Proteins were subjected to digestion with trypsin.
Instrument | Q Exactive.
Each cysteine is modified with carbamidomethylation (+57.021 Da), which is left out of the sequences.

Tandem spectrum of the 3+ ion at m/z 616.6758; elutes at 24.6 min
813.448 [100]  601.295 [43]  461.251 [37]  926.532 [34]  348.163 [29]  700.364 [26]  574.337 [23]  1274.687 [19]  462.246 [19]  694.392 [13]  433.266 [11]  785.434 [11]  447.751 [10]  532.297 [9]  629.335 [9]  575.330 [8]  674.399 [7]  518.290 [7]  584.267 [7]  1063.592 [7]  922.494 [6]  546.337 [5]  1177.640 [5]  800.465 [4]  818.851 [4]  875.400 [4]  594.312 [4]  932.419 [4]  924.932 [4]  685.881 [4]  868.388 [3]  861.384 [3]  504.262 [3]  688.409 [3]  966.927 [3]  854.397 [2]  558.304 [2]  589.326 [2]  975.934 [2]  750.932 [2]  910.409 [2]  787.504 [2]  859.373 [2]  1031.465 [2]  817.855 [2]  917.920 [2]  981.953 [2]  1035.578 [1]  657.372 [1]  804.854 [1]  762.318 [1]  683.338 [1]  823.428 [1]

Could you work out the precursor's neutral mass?
M = (m/z − 1.00728) × 3 = 1847.006 Da.

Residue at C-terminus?
Arginine, i.e. R.

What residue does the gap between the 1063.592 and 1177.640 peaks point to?
With a residue mass of 114.043, asparagine (N) matches the gap of 114.048.

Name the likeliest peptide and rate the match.
(pyro)-QHVIIPNHILVPEAER 0.99

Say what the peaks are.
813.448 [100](y7)  601.295 [43](y5)  461.251 [37](b4)  926.532 [34](y8)  348.163 [29](b3)  700.364 [26](y6)  574.337 [23](b5)  1274.687 [19](y11)  462.246 [19](IPNH internal)  694.392 [13](y12^2)  433.266 [11](n/a)  785.434 [11](b7)  447.751 [10](n/a)  532.297 [9](y9^2)  629.335 [9](y11-NH3^2)  575.330 [8](PNHIL internal)  674.399 [7](PNHILV internal)  518.290 [7](b9^2)  584.267 [7](y5-NH3)  1063.592 [7](y9)  922.494 [6](b8)  546.337 [5](a5)  1177.640 [5](y10)  800.465 [4](y14^2)  818.851 [4](n/a)  875.400 [4](n/a)  594.312 [4](n/a)  932.419 [4](n/a)  924.932 [4](n/a)  685.881 [4](y12-NH3^2)  868.388 [3](n/a)  861.384 [3](n/a)  504.262 [3](n/a)  688.409 [3](n/a)  966.927 [3](n/a)  854.397 [2](n/a)  558.304 [2](n/a)  589.326 [2](y10^2)  975.934 [2](n/a)  750.932 [2](y13^2)  910.409 [2](n/a)  787.504 [2](n/a)  859.373 [2](n/a)  1031.465 [2](n/a)  817.855 [2](n/a)  917.920 [2](n/a)  981.953 [2](n/a)  1035.578 [1](b9)  657.372 [1](n/a)  804.854 [1](n/a)  762.318 [1](n/a)  683.338 [1](y6-NH3)  823.428 [1](n/a)

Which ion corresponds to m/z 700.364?
Identity of m/z 700.364: y6 - the last 6 residues (VPEAER), charge 1+.

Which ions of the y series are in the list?
y5, y6, y7, y8, y9, y10, y11, y12, y13 and y14.

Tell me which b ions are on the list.
b3, b4, b5, b7, b8 and b9.

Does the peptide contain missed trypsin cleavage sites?
No missed cleavages.